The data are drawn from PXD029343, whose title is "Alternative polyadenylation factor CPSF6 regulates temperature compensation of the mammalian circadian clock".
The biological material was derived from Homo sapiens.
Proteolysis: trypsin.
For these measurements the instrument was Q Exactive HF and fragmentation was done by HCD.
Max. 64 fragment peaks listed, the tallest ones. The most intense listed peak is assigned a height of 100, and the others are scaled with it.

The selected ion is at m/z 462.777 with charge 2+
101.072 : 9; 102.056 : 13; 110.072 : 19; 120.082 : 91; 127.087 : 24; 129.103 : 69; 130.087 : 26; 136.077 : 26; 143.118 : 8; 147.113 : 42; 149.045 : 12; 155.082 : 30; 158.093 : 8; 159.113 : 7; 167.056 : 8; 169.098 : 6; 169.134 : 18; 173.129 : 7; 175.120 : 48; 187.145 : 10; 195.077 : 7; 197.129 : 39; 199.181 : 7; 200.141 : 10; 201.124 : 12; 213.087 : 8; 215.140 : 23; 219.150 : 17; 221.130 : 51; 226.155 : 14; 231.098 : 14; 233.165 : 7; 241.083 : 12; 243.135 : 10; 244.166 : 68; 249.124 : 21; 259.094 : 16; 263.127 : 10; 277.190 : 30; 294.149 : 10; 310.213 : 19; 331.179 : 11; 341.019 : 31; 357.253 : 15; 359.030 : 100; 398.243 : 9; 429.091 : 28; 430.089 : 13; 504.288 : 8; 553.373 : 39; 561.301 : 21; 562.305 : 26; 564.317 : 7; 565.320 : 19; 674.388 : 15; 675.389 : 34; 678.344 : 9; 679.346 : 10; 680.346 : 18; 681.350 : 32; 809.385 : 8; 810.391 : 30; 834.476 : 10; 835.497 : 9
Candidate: EELPVIPK
ID confidence: 99%
PTMs: none; Intensity explained: 26%; Backbone bonds with an ion: 5 of 7; Protein: Coiled-coil domain-containing protein 86 (CCDC86, Q9H6F5); Protein positions: 230-237; Protein's organism: Homo sapiens; Stretches of unproven order: P4-V5
Fragment assignments: y1 at 147.113 | y2 at 244.166 | y3 at 357.253 | y5 at 553.373 | y5^2 at 277.190 | b2 at 259.094 | y1-18 at 129.103 | y1-17 at 130.087 | y2-18 at 226.155 | b2-18 at 241.083 | a1 at 102.056 | a2 at 231.098